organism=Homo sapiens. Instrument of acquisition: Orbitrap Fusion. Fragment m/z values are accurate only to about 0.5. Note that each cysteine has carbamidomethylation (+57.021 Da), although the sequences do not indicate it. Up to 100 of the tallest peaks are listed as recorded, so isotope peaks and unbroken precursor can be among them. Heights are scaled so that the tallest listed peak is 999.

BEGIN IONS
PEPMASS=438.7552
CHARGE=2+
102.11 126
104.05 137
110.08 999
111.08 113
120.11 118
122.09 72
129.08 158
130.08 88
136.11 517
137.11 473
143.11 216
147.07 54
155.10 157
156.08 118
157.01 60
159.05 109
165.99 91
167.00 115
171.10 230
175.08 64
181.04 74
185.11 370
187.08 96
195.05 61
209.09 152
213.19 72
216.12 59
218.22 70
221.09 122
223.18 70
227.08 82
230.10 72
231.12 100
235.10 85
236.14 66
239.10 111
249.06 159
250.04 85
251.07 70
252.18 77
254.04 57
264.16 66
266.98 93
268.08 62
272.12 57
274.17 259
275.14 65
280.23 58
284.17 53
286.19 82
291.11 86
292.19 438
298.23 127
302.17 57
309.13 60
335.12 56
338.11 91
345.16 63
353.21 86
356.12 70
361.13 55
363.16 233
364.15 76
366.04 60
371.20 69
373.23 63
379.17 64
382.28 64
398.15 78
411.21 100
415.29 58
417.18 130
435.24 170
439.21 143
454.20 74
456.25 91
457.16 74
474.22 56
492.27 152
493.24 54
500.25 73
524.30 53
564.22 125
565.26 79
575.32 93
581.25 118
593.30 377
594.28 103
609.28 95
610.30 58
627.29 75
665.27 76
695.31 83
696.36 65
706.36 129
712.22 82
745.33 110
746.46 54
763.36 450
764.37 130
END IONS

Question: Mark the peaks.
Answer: 155.10 is y1, 292.19 is y2, 363.16 is y3, 492.27 is y4, 593.30 is y5, 706.36 is y6, 763.36 is y7, 171.10 is b2, 284.17 is b3, 274.17 is y2-18, 474.22 is y4-18, 575.32 is y5-18, 143.11 is a2, 110.08 is Imm-H, 364.15 is y3 iso1, 493.24 is y4 iso1, 594.28 is y5 iso1, 764.37 is y7 iso1

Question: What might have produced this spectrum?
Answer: LGLTEAHK[Label:13C(6)15N(2)] (near certain)